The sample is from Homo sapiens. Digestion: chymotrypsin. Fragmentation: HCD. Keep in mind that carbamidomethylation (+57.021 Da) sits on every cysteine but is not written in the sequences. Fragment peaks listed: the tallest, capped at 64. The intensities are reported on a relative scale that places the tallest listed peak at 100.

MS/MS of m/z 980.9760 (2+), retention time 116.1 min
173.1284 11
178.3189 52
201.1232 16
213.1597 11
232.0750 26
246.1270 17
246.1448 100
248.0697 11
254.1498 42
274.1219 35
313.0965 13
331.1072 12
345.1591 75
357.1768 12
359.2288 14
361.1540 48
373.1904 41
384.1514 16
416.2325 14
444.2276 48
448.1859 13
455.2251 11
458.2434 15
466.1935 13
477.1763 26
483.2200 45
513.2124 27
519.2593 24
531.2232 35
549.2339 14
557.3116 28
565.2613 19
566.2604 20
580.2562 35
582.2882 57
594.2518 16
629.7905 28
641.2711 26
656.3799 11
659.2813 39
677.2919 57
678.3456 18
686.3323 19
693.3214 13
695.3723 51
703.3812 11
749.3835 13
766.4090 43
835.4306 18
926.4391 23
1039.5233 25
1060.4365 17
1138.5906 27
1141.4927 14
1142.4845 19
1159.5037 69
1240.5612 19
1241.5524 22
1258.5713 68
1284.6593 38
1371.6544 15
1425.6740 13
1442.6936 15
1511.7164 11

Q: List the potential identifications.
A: SLCSTQPDGNVVIACLVQ
How sure: 99%
Next best: -

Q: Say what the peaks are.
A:
246.1448	y2+
359.2288	y3+
519.2593	y4+
703.3812	y6+
1284.6593	y12+
201.1232	b2+
361.1540	b3+
448.1859	b4+
549.2339	b5+
677.2919	b6+
1060.4365	b10+
1159.5037	b11+
1258.5713	b12+
1371.6544	b13+
1442.6936	b14+
531.2232	b5-H2O+
659.2813	b6-H2O+
1141.4927	b11-H2O+
1142.4845	b11-NH3+
1240.5612	b12-H2O+
1241.5524	b12-NH3+
1425.6740	b14-NH3+
173.1284	a2+
345.1591	internal IAC
373.1904	internal CLV
384.1514	internal PDGN
444.2276	internal VIAC
458.2434	internal IACL
477.1763	internal CSTQ
483.2200	internal PDGNV
582.2882	internal PDGNVV

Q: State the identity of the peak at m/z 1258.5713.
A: The peak at m/z 1258.5713 belongs to b12+, i.e. the first 12 residues (SLCSTQPDGNVV), charge 1+.

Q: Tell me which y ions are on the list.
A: y2, y3, y4, y6 and y12.